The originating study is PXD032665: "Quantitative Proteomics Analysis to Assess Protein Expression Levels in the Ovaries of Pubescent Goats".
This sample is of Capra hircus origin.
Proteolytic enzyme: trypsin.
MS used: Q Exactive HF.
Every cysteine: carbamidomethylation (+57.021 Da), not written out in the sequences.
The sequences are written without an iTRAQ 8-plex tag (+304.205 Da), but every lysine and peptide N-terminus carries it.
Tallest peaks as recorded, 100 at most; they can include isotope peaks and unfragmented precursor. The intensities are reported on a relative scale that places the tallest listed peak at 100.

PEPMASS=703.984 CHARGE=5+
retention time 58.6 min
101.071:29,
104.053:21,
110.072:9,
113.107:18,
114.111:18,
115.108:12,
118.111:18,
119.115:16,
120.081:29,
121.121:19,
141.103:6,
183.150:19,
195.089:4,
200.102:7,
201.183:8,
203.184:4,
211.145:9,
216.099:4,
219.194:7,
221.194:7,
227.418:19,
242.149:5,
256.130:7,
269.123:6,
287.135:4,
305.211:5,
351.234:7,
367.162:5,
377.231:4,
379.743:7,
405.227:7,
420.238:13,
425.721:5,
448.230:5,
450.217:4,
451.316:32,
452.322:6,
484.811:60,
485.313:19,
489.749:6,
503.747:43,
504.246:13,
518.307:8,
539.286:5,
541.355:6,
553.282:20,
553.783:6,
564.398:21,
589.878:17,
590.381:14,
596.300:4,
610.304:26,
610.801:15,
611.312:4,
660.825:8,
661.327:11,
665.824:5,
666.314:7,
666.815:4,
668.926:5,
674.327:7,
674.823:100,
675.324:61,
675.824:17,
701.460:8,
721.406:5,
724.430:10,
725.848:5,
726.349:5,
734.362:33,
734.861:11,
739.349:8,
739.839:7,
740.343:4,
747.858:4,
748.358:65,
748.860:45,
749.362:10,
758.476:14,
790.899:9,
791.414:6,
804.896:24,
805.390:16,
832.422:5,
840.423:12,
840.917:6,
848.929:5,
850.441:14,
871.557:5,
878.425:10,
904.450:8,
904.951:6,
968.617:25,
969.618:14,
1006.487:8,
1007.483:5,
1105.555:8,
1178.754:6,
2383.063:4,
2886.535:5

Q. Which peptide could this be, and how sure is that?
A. DFSSHQVNEFLAQMLQSAPLPLGHIK [firm, 99%]

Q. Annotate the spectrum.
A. immonium Q = 101.071; immonium M = 104.053; immonium H = 110.072; reporter = 113.107; reporter = 114.111; reporter = 115.108; reporter = 118.111; reporter = 119.115; reporter = 121.121; int(PL-28) = 183.150; int(GH) = 195.089; int(AQ) = 200.102; int(PL) = 211.145; int(QS) = 216.099; int(LQ) = 242.149; int(SAP) = 256.130; int(QSA-18) = 269.123; int(QSA) = 287.135; tag ion = 305.211; y3^2 = 351.234; y4^2 = 379.743; int(PLGH) = 405.227; b1 = 420.238; y1 = 451.316; y1 M+1 = 452.322; y6^2 = 484.811; y6^2 M+1 = 485.313; b6^2 = 503.747; int(NEFL) = 504.246; int(PLGHI) = 518.307; y7^2 = 541.355; b7^2 = 553.282; b7^2 M+1 = 553.783; y2 = 564.398; y8^2 = 589.878; y8^2 M+1 = 590.381; b8^2 = 610.304; b8^2 M+1 = 610.801; b9-18^2 = 665.824; b9-17^2 = 666.314; b9-17^2 M+1 = 666.815; b9^2 = 674.823; b9^2 M+1 = 675.324; b9^2 M+2 = 675.824; y3 = 701.460; y11-17^2 = 724.430; b10-18^2 = 739.349; b10-17^2 = 739.839; b10-17^2 M+1 = 740.343; b10^2 = 748.358; b10^2 M+1 = 748.860; b10^2 M+2 = 749.362; y4 = 758.476; b11^2 = 804.896; b12^2 = 840.423; b12^2 M+1 = 840.917; y5 = 871.557; b5 = 878.425; b13^2 = 904.450; b13^2 M+1 = 904.951; y6 = 968.617; y6 M+1 = 969.618; b6 = 1006.487; b6 M+1 = 1007.483; b7 = 1105.555; y8 = 1178.754

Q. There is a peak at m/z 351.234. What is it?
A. The ion y3^2 gives the peak at m/z 351.234; it corresponds to the last 3 residues (HIK), charge 2+.

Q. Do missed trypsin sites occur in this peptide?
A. Missed cleavages: none.

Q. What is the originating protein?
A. Peptidase M1 leukotriene A4 hydrolase/aminopeptidase C-terminal domain-containing protein (A0A8C2NL35), residues 642 to 667; the same sequence is also encoded elsewhere (other genes: 3).